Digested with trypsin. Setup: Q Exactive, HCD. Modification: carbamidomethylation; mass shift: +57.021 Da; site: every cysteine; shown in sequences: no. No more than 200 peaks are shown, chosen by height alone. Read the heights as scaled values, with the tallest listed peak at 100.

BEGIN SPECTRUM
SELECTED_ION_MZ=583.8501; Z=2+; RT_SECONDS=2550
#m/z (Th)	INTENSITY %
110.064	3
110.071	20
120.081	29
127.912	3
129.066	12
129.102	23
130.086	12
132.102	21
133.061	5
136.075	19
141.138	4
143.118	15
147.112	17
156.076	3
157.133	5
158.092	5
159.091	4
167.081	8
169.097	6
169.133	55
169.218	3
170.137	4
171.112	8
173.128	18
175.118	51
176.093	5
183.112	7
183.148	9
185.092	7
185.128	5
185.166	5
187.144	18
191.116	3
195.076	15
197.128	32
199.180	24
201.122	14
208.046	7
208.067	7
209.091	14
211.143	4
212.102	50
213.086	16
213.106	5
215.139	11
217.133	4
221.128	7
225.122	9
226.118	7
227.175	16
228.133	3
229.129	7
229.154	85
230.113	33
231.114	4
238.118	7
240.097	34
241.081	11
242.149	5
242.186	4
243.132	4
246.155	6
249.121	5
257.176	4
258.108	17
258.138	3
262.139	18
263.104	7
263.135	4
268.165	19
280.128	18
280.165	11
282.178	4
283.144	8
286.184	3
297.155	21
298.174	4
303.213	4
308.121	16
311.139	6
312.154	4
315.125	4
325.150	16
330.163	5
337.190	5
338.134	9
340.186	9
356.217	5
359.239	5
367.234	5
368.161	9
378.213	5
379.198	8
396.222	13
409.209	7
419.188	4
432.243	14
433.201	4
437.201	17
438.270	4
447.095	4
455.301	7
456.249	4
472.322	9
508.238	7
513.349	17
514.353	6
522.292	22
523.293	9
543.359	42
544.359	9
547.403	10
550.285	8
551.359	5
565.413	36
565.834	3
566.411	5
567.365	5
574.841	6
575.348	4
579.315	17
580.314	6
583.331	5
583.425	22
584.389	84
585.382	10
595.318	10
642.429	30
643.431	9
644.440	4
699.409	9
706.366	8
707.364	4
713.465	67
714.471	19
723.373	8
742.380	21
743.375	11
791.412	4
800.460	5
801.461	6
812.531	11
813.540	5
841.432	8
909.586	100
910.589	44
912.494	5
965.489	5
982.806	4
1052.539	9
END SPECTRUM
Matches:
1. QEPVAVALIAR | high, 99%
Modified residues: none | Calculated monoisotopic mass: 1165.6819 Da | Precursor error: +3.2 ppm | Intensity explained: 31% | Order taken from the database: Q1-E2
Ions assigned: y1-NH3 at 158.092, y1 at 175.118, y2-NH3 at 229.129, a2 at 230.113, a2 iso1 at 231.114, b2-H2O at 240.097, b2-NH3 at 241.081, internal AVA at 242.149, y2 at 246.155, b2 at 258.108, internal PVA at 268.165, b3-NH3 at 338.134, y3 at 359.239, internal PVAV at 367.234, b4-NH3 at 437.201, internal PVAVA at 438.270, y9^2 at 455.301, y4 at 472.322, b5-NH3 at 508.238, y5 at 543.359, y5 iso1 at 544.359, precursor-H2O^2 at 574.841, precursor-H2O^2 iso1 at 575.348, y6 at 642.429, y6 iso1 at 643.431, y6 iso2 at 644.440, y7 at 713.465, y7 iso1 at 714.471, y8 at 812.531, y8 iso1 at 813.540, y9 at 909.586, y9 iso1 at 910.589